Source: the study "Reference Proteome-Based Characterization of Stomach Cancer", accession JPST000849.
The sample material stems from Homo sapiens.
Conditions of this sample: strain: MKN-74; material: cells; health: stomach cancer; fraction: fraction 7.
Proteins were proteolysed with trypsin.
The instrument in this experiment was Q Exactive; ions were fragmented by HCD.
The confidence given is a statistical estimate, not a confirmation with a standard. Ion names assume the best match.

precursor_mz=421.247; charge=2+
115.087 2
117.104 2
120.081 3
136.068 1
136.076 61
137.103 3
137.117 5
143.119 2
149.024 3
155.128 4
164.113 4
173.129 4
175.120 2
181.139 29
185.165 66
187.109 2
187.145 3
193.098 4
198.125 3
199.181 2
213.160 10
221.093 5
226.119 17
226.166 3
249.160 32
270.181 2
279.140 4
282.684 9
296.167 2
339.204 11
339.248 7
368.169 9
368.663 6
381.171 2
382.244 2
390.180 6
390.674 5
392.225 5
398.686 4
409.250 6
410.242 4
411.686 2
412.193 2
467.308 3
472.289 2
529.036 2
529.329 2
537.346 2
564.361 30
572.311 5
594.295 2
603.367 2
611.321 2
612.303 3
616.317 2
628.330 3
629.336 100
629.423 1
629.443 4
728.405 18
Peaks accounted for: [(181.139, "y(1)"), (296.167, "y(2)"), (409.250, "y(3)"), (572.311, "y(4)"), (629.336, "y(5)"), (728.405, "y(6)"), (213.160, "b(2)"), (270.181, "b(3)"), (164.113, "y(1)-NH3"), (279.140, "y(2)-NH3"), (392.225, "y(3)-NH3"), (611.321, "y(5)-H2O"), (185.165, "a(2)"), (193.098, "internal-GY-CO"), (221.093, "internal-GY"), (136.076, "imm(Y)")]
Best match: LVGYLDR(+6) (firm)
Calculated mass: 840.4801 Da; Explained intensity: 60%; Bonds covered: 6 of 6; Taxon: Homo sapiens; Residues the ladder does not order: none